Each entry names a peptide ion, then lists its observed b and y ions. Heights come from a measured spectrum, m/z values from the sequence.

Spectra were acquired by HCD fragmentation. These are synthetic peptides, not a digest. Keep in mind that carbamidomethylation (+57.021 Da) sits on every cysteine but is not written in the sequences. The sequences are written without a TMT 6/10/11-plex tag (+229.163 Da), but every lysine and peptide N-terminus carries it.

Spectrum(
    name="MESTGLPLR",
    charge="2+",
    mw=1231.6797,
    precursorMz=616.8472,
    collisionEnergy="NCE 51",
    ions=[(175.1190, 100, "y1"), (288.2030, 4, "y2"), (361.2107, 40, "b1"), (385.2558, 24, "y3"), (490.2533, 49, "b2"), (498.3398, 3, "y4"), (555.3613, 6, "y5"), (577.2853, 35, "b3"), (656.4090, 3, "y6"), (678.3330, 35, "b4"), (735.3544, 60, "b5"), (743.4410, 5, "y7"), (848.4385, 4, "b6"), (872.4836, 3, "y8")]
)

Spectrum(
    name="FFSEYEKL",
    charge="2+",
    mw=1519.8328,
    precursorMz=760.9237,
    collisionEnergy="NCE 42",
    ions=[(377.2386, 100, "b1"), (489.3598, 49, "y2"), (524.3070, 41, "b2"), (611.3391, 30, "b3"), (618.4024, 21, "y3"), (695.3764, 4, "b7^2"), (740.3817, 56, "b4"), (781.4657, 24, "y4"), (903.4450, 24, "b5"), (910.5083, 9, "y5"), (997.5403, 15, "y6"), (1032.4875, 25, "b6"), (1144.6088, 14, "y7")]
)

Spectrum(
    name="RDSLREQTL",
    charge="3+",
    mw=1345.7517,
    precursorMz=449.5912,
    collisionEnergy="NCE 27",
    ions=[(132.1019, 50, "y1"), (251.1528, 100, "b2^2"), (493.7827, 50, "b6^2"), (846.4680, 50, "y7")]
)

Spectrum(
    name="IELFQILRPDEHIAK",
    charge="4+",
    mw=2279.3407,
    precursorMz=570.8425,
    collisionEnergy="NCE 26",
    ions=[(280.7021, 10, "y3^2"), (349.2315, 7, "y4^2"), (376.2757, 18, "y1"), (413.7528, 67, "y5^2"), (447.3128, 100, "y2"), (472.2969, 2, "b2"), (516.9735, 2, "y11^3"), (519.7927, 2, "y7^2"), (560.3969, 30, "y3"), (565.9963, 2, "y12^3"), (574.3243, 85, "b12^3"), (585.3809, 6, "b3"), (603.6910, 2, "y13^3"), (612.0190, 33, "b13^3"), (621.8922, 2, "b8^2"), (635.6981, 10, "b14^3"), (654.3853, 6, "y9^2"), (710.9273, 6, "y10^2"), (727.9321, 84, "b10^2"), (732.4493, 3, "b4"), (774.9566, 3, "y11^2"), (792.4534, 38, "b11^2"), (860.5079, 4, "b5"), (860.9828, 40, "b12^2")]
)

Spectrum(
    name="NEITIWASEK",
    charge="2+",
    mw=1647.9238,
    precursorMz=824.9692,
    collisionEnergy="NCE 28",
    ions=[(376.2757, 50, "y1"), (473.2557, 100, "b2"), (586.3398, 50, "b3"), (663.3875, 50, "y4"), (687.3875, 50, "b4"), (800.4716, 100, "b5"), (849.4668, 100, "y5")]
)

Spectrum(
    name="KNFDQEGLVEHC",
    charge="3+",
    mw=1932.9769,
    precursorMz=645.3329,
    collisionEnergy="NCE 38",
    ions=[(179.0485, 14, "y1"), (294.2177, 2, "b1^2"), (316.1074, 32, "y2"), (351.2392, 4, "b2^2"), (424.7733, 3, "b3^2"), (445.1500, 5, "y3"), (482.2868, 50, "b4^2"), (544.2184, 2, "y4"), (546.3161, 13, "b5^2"), (587.4281, 2, "b1"), (610.8374, 21, "b6^2"), (639.3481, 100, "b7^2"), (695.8902, 56, "b8^2"), (701.4710, 1, "b2"), (714.3239, 1, "y6"), (745.4244, 15, "b9^2"), (809.9457, 10, "b10^2"), (963.5664, 3, "b4"), (1277.6890, 2, "b7"), (1390.7731, 1, "b8")]
)